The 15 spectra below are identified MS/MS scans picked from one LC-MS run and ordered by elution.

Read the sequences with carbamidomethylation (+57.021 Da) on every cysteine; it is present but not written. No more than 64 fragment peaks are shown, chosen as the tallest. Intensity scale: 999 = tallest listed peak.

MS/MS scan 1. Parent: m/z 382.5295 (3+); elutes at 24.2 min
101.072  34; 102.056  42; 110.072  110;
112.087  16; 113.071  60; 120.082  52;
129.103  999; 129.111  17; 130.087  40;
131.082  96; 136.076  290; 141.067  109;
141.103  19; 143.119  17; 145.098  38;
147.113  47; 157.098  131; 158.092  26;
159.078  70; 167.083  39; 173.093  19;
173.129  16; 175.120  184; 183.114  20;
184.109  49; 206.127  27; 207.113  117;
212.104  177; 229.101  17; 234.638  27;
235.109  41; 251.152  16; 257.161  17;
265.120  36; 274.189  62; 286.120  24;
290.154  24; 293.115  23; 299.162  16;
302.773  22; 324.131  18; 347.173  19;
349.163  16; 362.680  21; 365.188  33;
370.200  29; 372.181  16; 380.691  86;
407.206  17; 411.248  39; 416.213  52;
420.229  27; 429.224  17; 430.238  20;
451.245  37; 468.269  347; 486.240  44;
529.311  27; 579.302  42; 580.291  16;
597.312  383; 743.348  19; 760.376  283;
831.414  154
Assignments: 175.120 (y1 +R); 274.189 (y2 +V); 411.248 (y3 +H); 206.127 (y3^2); 468.269 (y4 +G); 234.638 (y4^2); 597.312 (y5 +E); 299.162 (y5^2); 760.376 (y6 +Y); 380.691 (y6^2); 831.414 (y7 +A); 416.213 (y7^2); 157.098 (b2 +GV); 158.092 (y1-NH3); 257.161 (y2-NH3); 451.245 (y4-NH3); 579.302 (y5-H2O); 580.291 (y5-NH3); 290.154 (y5-H2O^2); 743.348 (y6-NH3); 372.181 (y6-NH3^2); 407.206 (y7-H2O^2); 129.103 (a2); 131.082 (internal GT-CO); 141.067 (internal GT-H2O); 145.098 (internal TA-CO); 159.078 (internal GT); 173.093 (internal TA); 207.113 (internal AY-CO); 235.109 (internal AY); 265.120 (internal YE-CO); 293.115 (internal YE); 324.131 (internal EGH); 102.056 (imm. E); 110.072 (imm. H); 112.087 (imm. R-NH3); 136.076 (imm. Y)
Best candidate: GVGTAYEGHVR (prob. 0.99)

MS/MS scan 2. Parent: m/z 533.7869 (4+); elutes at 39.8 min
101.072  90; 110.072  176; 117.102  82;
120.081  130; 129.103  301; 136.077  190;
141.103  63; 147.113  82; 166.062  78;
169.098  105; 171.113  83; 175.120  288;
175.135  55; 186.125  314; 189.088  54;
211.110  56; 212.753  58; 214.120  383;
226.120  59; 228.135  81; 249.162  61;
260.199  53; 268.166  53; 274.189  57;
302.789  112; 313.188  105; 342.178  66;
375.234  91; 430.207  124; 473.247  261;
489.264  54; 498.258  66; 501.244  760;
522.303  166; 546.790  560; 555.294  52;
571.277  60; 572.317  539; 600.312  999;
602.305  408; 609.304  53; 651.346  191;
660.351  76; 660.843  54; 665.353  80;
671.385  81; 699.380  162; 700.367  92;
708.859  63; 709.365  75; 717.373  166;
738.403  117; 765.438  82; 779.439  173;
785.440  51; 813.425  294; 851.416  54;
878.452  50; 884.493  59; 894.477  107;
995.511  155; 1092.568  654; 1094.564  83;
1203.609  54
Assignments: 175.120 (y1 +R); 274.189 (y2 +V); 375.234 (y3 +T); 522.303 (y4 +F); 651.346 (y5 +E); 779.439 (y6 +K); 894.477 (y7 +D); 995.511 (y8 +T); 498.258 (y8^2); 1092.568 (y9 +P); 546.790 (y9^2); 660.351 (y11^2 +VQ); 717.373 (y12^2 +N); 430.207 (b4); 501.244 (b5 +A); 600.312 (b6 +V); 699.380 (b7 +V); 813.425 (b8 +N); 489.264 (y8-H2O^2); 1203.609 (y10-NH3); 602.305 (y10-NH3^2); 708.859 (y12-NH3^2); 473.247 (a5); 572.317 (a6); 671.385 (a7); 171.113 (internal AV); 186.125 (internal VN-CO); 214.120 (internal VN); 226.120 (internal QP); 228.135 (internal VQ); 313.188 (internal VVN); 342.178 (internal NVQ); 571.277 (internal PTDKE); 101.072 (imm. Q); 120.081 (imm. F); 709.365 (y12-NH3^2 iso1)
Best candidate: RSEGAVVNVQPTDKEFTVR (prob. 0.99)

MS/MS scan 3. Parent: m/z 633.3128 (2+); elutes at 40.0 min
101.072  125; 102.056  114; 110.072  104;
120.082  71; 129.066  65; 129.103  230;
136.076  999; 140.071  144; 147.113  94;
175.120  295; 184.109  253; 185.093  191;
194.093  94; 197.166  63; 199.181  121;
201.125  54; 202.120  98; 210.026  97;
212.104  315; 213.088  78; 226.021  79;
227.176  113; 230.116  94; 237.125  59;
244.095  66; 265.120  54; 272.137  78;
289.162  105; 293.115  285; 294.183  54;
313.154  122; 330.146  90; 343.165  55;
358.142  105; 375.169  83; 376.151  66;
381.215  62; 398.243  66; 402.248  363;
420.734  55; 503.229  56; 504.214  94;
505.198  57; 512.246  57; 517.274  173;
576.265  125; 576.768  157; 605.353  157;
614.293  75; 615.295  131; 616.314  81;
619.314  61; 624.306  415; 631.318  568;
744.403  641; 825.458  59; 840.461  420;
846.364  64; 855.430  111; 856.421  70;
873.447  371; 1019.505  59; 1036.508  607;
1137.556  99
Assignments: 175.120 (y1 +R); 289.162 (y2 +N); 402.248 (y3 +L); 517.274 (y4 +D); 631.318 (y5 +N); 744.403 (y6 +L); 873.447 (y7 +E); 1036.508 (y8 +Y); 1137.556 (y9 +T); 230.116 (b2 +QT); 272.137 (y2-NH3); 614.293 (y5-NH3); 855.430 (y7-H2O); 856.421 (y7-NH3); 212.104 (b2-H2O); 213.088 (b2-NH3); 375.169 (b3-H2O); 376.151 (b3-NH3); 504.214 (b4-H2O); 505.198 (b4-NH3); 846.364 (b7-H2O); 101.072 (a1); 202.120 (a2); 624.306 (prec-H2O^2); 237.125 (internal TY-CO); 265.120 (internal TY); 293.115 (internal YE); 343.165 (internal LND); 102.056 (imm. E); 136.076 (imm. Y)
Best candidate: QTYELNDLNR (prob. 0.99)

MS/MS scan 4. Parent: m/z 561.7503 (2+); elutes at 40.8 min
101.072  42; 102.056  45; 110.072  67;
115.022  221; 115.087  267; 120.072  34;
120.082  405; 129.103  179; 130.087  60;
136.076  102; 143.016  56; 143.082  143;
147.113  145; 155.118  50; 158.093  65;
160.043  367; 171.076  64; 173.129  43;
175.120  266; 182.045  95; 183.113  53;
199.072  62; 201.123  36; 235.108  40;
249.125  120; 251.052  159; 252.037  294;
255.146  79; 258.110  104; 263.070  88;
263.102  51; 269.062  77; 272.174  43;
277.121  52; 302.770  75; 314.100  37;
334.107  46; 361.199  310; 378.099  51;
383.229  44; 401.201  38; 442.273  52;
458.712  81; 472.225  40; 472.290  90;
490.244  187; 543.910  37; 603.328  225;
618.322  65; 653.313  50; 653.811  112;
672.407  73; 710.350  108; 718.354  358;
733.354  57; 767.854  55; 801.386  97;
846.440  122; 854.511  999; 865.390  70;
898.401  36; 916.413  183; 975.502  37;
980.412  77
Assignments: 175.120 (y1 +R); 361.199 (y2 +W); 490.244 (y3 +E); 603.328 (y4 +L); 718.354 (y5 +D); 865.390 (y6 +M(ox)); 980.412 (y7 +D); 143.082 (b2 +AA); 258.110 (b3 +D); 158.093 (y1-NH3); 115.087 (a2); 334.107 (internal ADM(ox)); 378.099 (internal DM(ox)D); 102.056 (imm. E)
Best candidate: AADM(ox)DLEWR (prob. 0.99)

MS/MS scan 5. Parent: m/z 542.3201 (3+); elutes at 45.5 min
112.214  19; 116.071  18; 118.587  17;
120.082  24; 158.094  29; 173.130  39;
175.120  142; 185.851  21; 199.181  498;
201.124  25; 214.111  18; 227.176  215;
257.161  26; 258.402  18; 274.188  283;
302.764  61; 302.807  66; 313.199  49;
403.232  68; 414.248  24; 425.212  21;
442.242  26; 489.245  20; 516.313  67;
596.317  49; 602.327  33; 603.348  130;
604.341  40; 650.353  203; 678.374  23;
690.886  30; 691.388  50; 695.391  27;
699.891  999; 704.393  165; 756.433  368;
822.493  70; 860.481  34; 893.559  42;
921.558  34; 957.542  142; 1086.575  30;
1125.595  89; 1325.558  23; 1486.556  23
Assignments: 175.120 (y1 +R); 274.188 (y2 +V); 403.232 (y3 +E); 516.313 (y4 +I); 603.348 (y5 +S); 704.393 (y6 +T); 860.481 (y8 +GV); 957.542 (y9 +P); 1086.575 (y10 +E); 650.353 (y12^2 +GR); 699.891 (y13^2 +V); 756.433 (y14^2 +L); 227.176 (b2 +IL); 822.493 (b8); 921.558 (b9 +V); 158.094 (y1-NH3); 257.161 (y2-NH3); 690.886 (y13-H2O^2); 691.388 (y13-NH3^2); 199.181 (a2); 893.559 (a9); 173.130 (internal VT-CO); 201.124 (internal VT); 313.199 (internal VGR); 442.242 (internal VGRE)
Best candidate: ILVGREPGVTSIEVR (prob. 0.99)

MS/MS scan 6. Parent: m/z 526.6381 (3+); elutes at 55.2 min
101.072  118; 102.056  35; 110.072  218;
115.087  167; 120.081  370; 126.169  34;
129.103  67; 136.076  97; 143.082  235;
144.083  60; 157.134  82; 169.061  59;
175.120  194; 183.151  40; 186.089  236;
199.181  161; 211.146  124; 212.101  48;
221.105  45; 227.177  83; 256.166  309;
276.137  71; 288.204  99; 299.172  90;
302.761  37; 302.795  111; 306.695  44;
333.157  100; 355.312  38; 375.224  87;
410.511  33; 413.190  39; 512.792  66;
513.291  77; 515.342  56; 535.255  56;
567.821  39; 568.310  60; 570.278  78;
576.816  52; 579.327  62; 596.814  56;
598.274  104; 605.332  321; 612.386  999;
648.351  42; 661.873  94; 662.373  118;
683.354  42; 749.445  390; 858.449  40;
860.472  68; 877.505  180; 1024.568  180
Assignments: 175.120 (y1 +R); 288.204 (y2 +L); 612.386 (y5 +PNI); 306.695 (y5^2); 749.445 (y6 +H); 375.224 (y6^2); 877.505 (y7 +Q); 1024.568 (y8 +F); 512.792 (y8^2); 576.816 (y9^2 +Q); 605.332 (y10^2 +G); 661.873 (y11^2 +L); 143.082 (b2 +AA); 256.166 (b3 +L); 860.472 (y7-NH3); 568.310 (y9-NH3^2); 596.814 (y10-NH3^2); 115.087 (a2); 186.089 (internal GQ); 199.181 (internal LL-CO); 227.177 (internal LL); 276.137 (internal QF); 299.172 (internal LGQ); 333.157 (internal GQF); 101.072 (imm. Q); 110.072 (imm. H); 120.081 (imm. F); 513.291 (y8^2 iso1); 662.373 (y11^2 iso1)
Best candidate: AALLGQFQHPNILR (prob. 0.99)

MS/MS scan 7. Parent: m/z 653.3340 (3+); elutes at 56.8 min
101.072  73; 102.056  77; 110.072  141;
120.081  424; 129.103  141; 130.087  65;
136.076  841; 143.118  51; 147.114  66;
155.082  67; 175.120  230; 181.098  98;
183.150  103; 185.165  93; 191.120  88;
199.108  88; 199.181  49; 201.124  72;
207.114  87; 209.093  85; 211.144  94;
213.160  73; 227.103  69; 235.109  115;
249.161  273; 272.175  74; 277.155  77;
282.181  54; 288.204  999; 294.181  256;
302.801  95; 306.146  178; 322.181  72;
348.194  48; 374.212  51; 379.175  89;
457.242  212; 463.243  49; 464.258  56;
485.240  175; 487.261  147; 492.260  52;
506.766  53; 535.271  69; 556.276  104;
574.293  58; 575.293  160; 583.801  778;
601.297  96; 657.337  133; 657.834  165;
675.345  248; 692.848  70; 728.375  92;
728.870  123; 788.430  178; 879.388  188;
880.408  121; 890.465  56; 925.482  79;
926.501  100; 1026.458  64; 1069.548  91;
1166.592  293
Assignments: 175.120 (y1 +R); 288.204 (y2 +L); 675.345 (y6); 788.430 (y7 +L); 925.482 (y8 +H); 463.243 (y8^2); 506.766 (y9^2 +S); 1069.548 (y10 +G); 535.271 (y10^2); 1166.592 (y11 +P); 583.801 (y11^2); 657.337 (y12^2 +F); 728.375 (y14^2 +AA); 227.103 (b2 +EP); 574.293 (b5 +LYA); 692.848 (b13^2); 575.293 (y11-NH3^2); 209.093 (b2-H2O); 322.181 (b3-H2O); 485.240 (b4-H2O); 556.276 (b5-H2O); 102.056 (a1); 199.108 (a2); 155.082 (internal PG); 183.150 (internal PL-CO); 207.114 (internal YA-CO); 211.144 (internal PL); 235.109 (internal YA); 249.161 (internal LY-CO); 277.155 (internal LY); 306.146 (internal YAA); 348.194 (internal LYA); 379.175 (internal PGSH); 492.260 (internal PGSHL); 110.072 (imm. H); 120.081 (imm. F); 136.076 (imm. Y); 657.834 (y12^2 iso1); 728.870 (y14^2 iso1)
Best candidate: EPLYAAFPGSHLTNGDLR (prob. 0.99)

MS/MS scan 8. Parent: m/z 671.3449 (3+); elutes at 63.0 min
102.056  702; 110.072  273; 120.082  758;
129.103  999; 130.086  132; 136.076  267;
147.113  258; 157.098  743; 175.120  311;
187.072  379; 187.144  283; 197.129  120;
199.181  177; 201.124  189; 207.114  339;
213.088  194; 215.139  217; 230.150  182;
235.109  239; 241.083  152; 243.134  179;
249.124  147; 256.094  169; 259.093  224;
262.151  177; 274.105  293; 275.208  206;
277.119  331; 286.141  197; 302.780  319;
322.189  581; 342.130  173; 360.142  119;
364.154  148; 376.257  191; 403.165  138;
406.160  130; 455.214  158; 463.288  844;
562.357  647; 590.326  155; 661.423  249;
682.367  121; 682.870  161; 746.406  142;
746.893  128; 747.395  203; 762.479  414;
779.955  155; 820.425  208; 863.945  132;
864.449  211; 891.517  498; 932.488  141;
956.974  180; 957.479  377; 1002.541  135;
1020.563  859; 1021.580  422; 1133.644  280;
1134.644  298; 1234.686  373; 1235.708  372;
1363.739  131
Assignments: 147.113 (y1 +K); 275.208 (y2 +K); 376.257 (y3 +T); 463.288 (y4 +S); 562.357 (y5 +V); 661.423 (y6 +V); 762.479 (y7 +T); 891.517 (y8 +E); 1020.563 (y9 +E); 1133.644 (y10 +L); 1234.686 (y11 +T); 1363.739 (y12 +E); 682.367 (y12^2); 746.893 (y13^2 +E); 820.425 (y14^2 +F); 863.945 (y15^2 +S); 956.974 (y17^2 +GE); 157.098 (b2 +VG); 286.141 (b3 +E); 130.086 (y1-NH3); 1002.541 (y9-H2O); 129.103 (a2); 187.072 (internal GE); 187.144 (internal TL-CO); 197.129 (internal TL-H2O); 201.124 (internal TV); 207.114 (internal SF-CO); 215.139 (internal TL); 230.150 (internal TK); 235.109 (internal SF); 241.083 (internal EE-H2O); 243.134 (internal LE); 249.124 (internal FE-CO); 256.094 (internal GES-H2O); 259.093 (internal EE); 274.105 (internal GES); 277.119 (internal FE); 342.130 (internal EET-H2O); 360.142 (internal EET); 364.154 (internal ESF); 406.160 (internal FEE); 102.056 (imm. E); 120.082 (imm. F); 682.870 (y12^2 iso1); 747.395 (y13^2 iso1); 864.449 (y15^2 iso1); 957.479 (y17^2 iso1); 1134.644 (y10 iso1)
Best candidate: VGESFEETLEETVVSTKK (prob. 0.99)

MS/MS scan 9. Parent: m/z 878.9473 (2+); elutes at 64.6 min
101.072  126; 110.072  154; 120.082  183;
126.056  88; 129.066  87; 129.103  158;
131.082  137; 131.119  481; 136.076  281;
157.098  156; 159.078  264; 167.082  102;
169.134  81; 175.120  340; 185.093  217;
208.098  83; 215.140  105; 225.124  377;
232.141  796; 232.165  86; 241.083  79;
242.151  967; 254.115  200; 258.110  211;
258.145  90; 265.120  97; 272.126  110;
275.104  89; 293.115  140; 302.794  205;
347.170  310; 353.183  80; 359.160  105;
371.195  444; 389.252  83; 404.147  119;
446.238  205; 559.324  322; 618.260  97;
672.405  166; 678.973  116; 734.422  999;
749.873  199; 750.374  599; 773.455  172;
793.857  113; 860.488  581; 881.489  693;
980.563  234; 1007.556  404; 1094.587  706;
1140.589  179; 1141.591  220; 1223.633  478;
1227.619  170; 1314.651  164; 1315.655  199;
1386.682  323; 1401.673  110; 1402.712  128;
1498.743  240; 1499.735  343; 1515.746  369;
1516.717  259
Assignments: 175.120 (y1 +R); 232.141 (y2 +G); 347.170 (y3 +D); 446.238 (y4 +V); 559.324 (y5 +L); 672.405 (y6 +I); 773.455 (y7 +T); 860.488 (y8 +S); 1007.556 (y9 +F); 1094.587 (y10 +S); 1223.633 (y11 +E); 1515.746 (y13 +EY); 242.151 (b2 +LQ); 371.195 (b3 +E); 225.124 (b2-NH3); 353.183 (b3-H2O); 215.140 (internal TI); 258.110 (internal QE); 265.120 (internal EY-CO); 272.126 (internal VDG); 275.104 (internal EY-H2O); 293.115 (internal EY); 101.072 (imm. Q); 120.082 (imm. F); 136.076 (imm. Y)
Best candidate: LQEYESFSTILVDGR (prob. 0.99)

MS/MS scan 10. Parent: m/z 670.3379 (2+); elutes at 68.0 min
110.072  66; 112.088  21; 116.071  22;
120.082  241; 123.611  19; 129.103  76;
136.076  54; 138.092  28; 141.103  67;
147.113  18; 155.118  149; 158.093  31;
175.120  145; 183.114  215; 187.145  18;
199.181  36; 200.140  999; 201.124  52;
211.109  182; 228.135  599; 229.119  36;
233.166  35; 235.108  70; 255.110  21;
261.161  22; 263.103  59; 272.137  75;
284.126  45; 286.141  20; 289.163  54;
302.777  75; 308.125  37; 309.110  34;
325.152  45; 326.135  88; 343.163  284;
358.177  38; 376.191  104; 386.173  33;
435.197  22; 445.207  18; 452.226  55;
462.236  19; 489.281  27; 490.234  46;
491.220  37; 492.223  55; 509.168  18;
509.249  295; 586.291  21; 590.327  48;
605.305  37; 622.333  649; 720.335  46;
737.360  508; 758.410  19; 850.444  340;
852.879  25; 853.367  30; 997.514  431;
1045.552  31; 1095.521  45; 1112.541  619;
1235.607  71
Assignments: 175.120 (y1 +R); 289.163 (y2 +N); 452.226 (y3 +Y); 509.249 (y4 +G); 622.333 (y5 +L); 737.360 (y6 +D); 850.444 (y7 +L); 997.514 (y8 +F); 1112.541 (y9 +D); 228.135 (b2 +NL); 343.163 (b3 +D); 490.234 (b4 +F); 158.093 (y1-NH3); 272.137 (y2-NH3); 435.197 (y3-NH3); 492.223 (y4-NH3); 605.305 (y5-NH3); 720.335 (y6-NH3); 1095.521 (y9-NH3); 211.109 (b2-NH3); 325.152 (b3-H2O); 326.135 (b3-NH3); 586.291 (b5-NH3); 200.140 (a2); 462.236 (a4); 201.124 (internal LD-CO); 229.119 (internal LD); 233.166 (internal FL-CO); 235.108 (internal DF-CO); 261.161 (internal FL); 263.103 (internal DF); 286.141 (internal DLG); 376.191 (internal LDF); 112.088 (imm. R-NH3); 120.082 (imm. F); 136.076 (imm. Y)
Best candidate: NLDFLDLGYNR (prob. 0.99)

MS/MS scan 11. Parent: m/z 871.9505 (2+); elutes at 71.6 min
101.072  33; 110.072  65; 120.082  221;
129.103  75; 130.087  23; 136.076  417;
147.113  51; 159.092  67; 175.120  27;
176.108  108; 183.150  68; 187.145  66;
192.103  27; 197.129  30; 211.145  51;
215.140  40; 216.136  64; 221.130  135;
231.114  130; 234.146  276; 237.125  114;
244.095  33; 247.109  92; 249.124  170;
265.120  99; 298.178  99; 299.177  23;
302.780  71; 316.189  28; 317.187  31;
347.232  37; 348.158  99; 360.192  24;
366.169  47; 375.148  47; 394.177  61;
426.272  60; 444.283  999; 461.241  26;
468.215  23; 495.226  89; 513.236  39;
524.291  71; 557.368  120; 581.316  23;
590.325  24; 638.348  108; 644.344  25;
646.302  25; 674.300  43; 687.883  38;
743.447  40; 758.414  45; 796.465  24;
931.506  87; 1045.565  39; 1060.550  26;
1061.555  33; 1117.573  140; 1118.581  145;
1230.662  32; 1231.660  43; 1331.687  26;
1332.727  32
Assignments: 147.113 (y1 +K); 234.146 (y2 +S); 347.232 (y3 +L); 444.283 (y4 +P); 557.368 (y5 +L); 743.447 (y6 +W); 931.506 (y8 +GM); 1060.550 (y9 +E); 1117.573 (y10 +G); 1230.662 (y11 +L); 249.124 (b2 +FT); 513.236 (b4 +YT); 129.103 (y1-H2O); 130.087 (y1-NH3); 216.136 (y2-H2O); 426.272 (y4-H2O); 231.114 (b2-H2O); 394.177 (b3-H2O); 495.226 (b4-H2O); 221.130 (a2); 183.150 (internal LP-CO); 187.145 (internal TL-CO); 197.129 (internal TL-H2O); 211.145 (internal LP); 215.140 (internal TL); 237.125 (internal TY-CO); 244.095 (internal GEG); 247.109 (internal TY-H2O); 265.120 (internal TY); 298.178 (internal PLS); 348.158 (internal TYT-H2O); 366.169 (internal TYT); 375.148 (internal GMW); 120.082 (imm. F); 136.076 (imm. Y); 159.092 (imm. W); 1061.555 (y9 iso1); 1118.581 (y10 iso1); 1231.660 (y11 iso1)
Best candidate: FTYTLGEGMWLPLSK (prob. 0.99)

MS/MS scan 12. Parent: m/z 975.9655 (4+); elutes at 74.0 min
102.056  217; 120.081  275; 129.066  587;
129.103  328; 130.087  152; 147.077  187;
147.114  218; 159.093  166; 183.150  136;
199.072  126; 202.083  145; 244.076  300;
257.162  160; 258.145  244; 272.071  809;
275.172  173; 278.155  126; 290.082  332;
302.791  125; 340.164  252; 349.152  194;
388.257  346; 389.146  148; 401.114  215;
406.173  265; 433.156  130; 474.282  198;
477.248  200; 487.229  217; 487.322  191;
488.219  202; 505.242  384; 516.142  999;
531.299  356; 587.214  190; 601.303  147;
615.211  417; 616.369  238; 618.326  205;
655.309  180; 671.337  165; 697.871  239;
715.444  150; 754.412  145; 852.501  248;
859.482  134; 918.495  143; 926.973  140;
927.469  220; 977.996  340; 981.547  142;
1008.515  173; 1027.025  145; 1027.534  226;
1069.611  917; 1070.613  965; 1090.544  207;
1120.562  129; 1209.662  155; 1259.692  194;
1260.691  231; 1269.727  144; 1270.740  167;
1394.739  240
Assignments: 147.114 (y1 +K); 275.172 (y2 +Q); 388.257 (y3 +L); 487.322 (y4 +V); 616.369 (y5 +E); 715.444 (y6 +V); 852.501 (y7 +H); 981.547 (y8 +E); 1209.662 (y10 +DL); 1394.739 (y12 +GQ); 697.871 (y12^2); 754.412 (y13^2 +L); 926.973 (y16^2 +SEE); 618.326 (y16^3); 1027.025 (y18^2 +VT); 290.082 (b2 +EC); 129.103 (y1-H2O); 130.087 (y1-NH3); 257.162 (y2-H2O); 258.145 (y2-NH3); 272.071 (b2-H2O); 401.114 (b3-H2O); 516.142 (b4-H2O); 615.211 (b5-H2O); 102.056 (a1); 433.156 (internal MDW); 159.093 (imm. W); 927.469 (y16^2 iso1); 1027.534 (y18^2 iso1)
Best candidate: ECEDVMDWINDKEAIVTSEELGQDLEHVEVLQK (prob. 0.90)
Likely interfering peptide: NSFGVIPSTPLAIHTPLMPNQSIDVSLPLNTLGPVMK, 4+, precursor 975.53. Ions: 202.083 (b2); 278.155 (y2); 349.152 (b3); 406.173 (b4); 505.242 (b5); 531.299 (y5); 1069.611 (y10); 1269.727 (y12)

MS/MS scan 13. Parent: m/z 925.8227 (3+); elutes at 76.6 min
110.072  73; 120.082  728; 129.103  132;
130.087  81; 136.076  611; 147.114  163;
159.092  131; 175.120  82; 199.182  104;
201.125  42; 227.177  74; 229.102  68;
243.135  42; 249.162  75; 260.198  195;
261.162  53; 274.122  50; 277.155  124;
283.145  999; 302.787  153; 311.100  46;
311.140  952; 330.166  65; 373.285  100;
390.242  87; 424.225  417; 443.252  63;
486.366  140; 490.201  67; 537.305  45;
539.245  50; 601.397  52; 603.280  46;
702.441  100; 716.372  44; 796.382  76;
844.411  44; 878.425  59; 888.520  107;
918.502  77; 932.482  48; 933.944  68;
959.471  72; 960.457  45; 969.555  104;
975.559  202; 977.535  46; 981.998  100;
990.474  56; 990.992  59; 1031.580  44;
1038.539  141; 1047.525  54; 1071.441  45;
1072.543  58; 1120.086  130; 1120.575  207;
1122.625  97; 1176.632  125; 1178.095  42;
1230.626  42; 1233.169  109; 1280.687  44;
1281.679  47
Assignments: 147.114 (y1 +K); 260.198 (y2 +I); 373.285 (y3 +L); 486.366 (y4 +L); 601.397 (y5 +D); 702.441 (y6 +T); 888.520 (y7 +W); 975.559 (y8 +S); 1122.625 (y9 +F); 1280.687 (y11 +SA); 981.998 (y17^2); 1038.539 (y18^2 +I); 1120.086 (y19^2 +Y); 1176.632 (y20^2 +L); 1233.169 (y21^2 +L); 311.140 (b2 +FY); 424.225 (b3 +L); 537.305 (b4 +L); 969.555 (b7 +YIR); 129.103 (y1-H2O); 130.087 (y1-NH3); 283.145 (a2); 199.182 (internal LL-CO); 227.177 (internal LL); 249.162 (internal YL-CO); 274.122 (internal SW); 277.155 (internal YL); 330.166 (internal TDL); 390.242 (internal YLL); 443.252 (internal TDLL); 120.082 (imm. F); 136.076 (imm. Y); 159.092 (imm. W)
Best candidate: FYLLYIRPEGQDSAFSWTDLLIK (prob. 0.99)

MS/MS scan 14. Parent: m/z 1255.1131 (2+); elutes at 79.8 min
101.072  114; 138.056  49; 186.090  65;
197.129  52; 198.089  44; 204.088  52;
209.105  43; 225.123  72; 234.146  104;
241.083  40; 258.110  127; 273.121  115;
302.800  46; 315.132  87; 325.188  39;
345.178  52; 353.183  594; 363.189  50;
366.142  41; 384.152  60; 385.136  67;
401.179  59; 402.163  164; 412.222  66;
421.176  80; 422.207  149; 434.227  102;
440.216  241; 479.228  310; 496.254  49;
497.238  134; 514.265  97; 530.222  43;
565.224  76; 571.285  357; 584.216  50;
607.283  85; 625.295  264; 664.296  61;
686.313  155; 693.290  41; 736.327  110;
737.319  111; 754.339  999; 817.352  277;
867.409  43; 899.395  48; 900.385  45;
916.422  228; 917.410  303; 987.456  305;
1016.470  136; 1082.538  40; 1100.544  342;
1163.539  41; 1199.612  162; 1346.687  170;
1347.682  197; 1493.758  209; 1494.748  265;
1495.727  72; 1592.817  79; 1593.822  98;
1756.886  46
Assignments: 234.146 (y2 +SK); 363.189 (y3 +E); 434.227 (y4 +A); 571.285 (y5 +H); 686.313 (y6 +D); 817.352 (y7 +M); 916.422 (y8 +V); 987.456 (y9 +A); 1100.544 (y10 +L); 1199.612 (y11 +V); 1346.687 (y12 +F); 1493.758 (y13 +F); 1592.817 (y14 +V); 225.123 (b2 +(pyro)-QL); 353.183 (b3 +Q); 440.216 (b4 +S); 497.238 (b5 +G); 625.295 (b6 +Q); 754.339 (b7 +E); 917.410 (b8 +Y); 1016.470 (b9 +V); 1163.539 (b10 +F); 345.178 (y3-H2O); 1082.538 (y10-H2O); 422.207 (b4-H2O); 479.228 (b5-H2O); 607.283 (b6-H2O); 736.327 (b7-H2O); 737.319 (b7-NH3); 899.395 (b8-H2O); 900.385 (b8-NH3); 197.129 (a2); 325.188 (a3); 412.222 (a4); 209.105 (internal HA); 258.110 (internal QE); 273.121 (internal QSG); 315.132 (internal GQE); 401.179 (internal QSGQ); 402.163 (internal SGQE); 421.176 (internal QEY); 101.072 (imm. Q); 1347.682 (y12 iso1); 1593.822 (y14 iso1)
Best candidate: (pyro)-QLQSGQEYVFFVLAVMDHAESK (prob. 0.99)

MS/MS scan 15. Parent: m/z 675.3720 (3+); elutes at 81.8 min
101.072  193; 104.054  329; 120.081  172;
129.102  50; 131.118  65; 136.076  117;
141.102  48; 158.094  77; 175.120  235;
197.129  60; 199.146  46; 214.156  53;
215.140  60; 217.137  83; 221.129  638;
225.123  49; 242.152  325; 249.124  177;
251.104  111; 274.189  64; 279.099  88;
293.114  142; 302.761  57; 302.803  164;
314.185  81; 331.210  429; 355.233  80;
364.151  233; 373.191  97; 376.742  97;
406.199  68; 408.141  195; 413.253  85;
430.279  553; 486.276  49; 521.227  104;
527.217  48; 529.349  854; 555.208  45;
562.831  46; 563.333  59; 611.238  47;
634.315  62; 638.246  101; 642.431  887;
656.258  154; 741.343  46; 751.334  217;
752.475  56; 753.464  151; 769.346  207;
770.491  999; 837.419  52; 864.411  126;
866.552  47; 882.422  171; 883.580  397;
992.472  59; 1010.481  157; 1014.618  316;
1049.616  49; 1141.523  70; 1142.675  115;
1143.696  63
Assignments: 175.120 (y1 +R); 274.189 (y2 +V); 331.210 (y3 +G); 430.279 (y4 +V); 529.349 (y5 +V); 642.431 (y6 +I); 770.491 (y7 +Q); 883.580 (y8 +L); 1014.618 (y9 +M); 1142.675 (y10 +Q); 249.124 (b2 +TF); 364.151 (b3 +D); 527.217 (b4 +Y); 656.258 (b5 +E); 769.346 (b6 +L); 882.422 (b7 +L); 1010.481 (b8 +Q); 1141.523 (b9 +M); 158.094 (y1-NH3); 314.185 (y3-NH3); 413.253 (y4-NH3); 753.464 (y7-NH3); 866.552 (y8-NH3); 563.333 (y10-NH3^2); 638.246 (b5-H2O); 751.334 (b6-H2O); 864.411 (b7-H2O); 992.472 (b8-H2O); 221.129 (a2); 741.343 (a6); 199.146 (internal VV); 214.156 (internal LQ-CO); 242.152 (internal LQ); 251.104 (internal DY-CO); 279.099 (internal DY); 293.114 (internal YE); 355.233 (internal LLQ); 373.191 (internal LQM); 406.199 (internal YEL); 408.141 (internal DYE); 486.276 (internal LLQM); 521.227 (internal DYEL); 555.208 (internal FDYE); 101.072 (imm. Q); 104.054 (imm. M); 120.081 (imm. F); 136.076 (imm. Y)
Best candidate: TFDYELLQMLQIVVGVR (prob. 0.99)

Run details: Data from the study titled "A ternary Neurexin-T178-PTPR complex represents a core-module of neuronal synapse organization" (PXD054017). Species in the dataset: Mus musculus and Rattus norvegicus. The digest was prepared with trypsin. Dissociation method: HCD.